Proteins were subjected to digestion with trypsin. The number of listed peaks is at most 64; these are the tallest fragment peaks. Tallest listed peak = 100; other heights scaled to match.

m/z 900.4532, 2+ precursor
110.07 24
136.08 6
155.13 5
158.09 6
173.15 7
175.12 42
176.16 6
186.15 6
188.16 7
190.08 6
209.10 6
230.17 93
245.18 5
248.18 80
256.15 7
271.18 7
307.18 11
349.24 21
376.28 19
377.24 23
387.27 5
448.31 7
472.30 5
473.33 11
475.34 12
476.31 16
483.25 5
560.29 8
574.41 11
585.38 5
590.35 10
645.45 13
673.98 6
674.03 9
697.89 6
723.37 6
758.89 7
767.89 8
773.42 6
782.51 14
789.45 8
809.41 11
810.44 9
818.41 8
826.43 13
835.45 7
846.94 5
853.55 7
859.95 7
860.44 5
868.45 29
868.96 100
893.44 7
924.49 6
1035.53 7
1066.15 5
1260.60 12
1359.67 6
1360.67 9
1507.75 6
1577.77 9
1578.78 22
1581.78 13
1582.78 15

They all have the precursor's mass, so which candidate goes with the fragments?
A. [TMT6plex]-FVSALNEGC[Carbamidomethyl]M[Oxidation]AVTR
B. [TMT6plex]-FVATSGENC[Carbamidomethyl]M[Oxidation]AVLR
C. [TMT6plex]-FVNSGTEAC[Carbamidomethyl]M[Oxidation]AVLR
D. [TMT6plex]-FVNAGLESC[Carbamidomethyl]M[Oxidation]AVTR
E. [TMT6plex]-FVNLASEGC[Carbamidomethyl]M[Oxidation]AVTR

The answer is [TMT6plex]-FVNSGTEAC[Carbamidomethyl]M[Oxidation]AVLR, option C.

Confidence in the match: confident
Peak assignments: 158.09: y(1)-NH3, 175.12: y(1), 230.17: intact tag, 271.18: y(2)-NH3, 349.24: a(1), 377.24: b(1), 387.27: y(3), 448.31: a(2), 476.31: b(2), 590.35: b(3), 835.45: b(6), 868.45: precursor-CH4SO++, 1035.53: b(8), 1260.60: y(12)-CH4SO, 1359.67: y(13)-CH4SO, 1360.67: y(13)-CH4SO 13C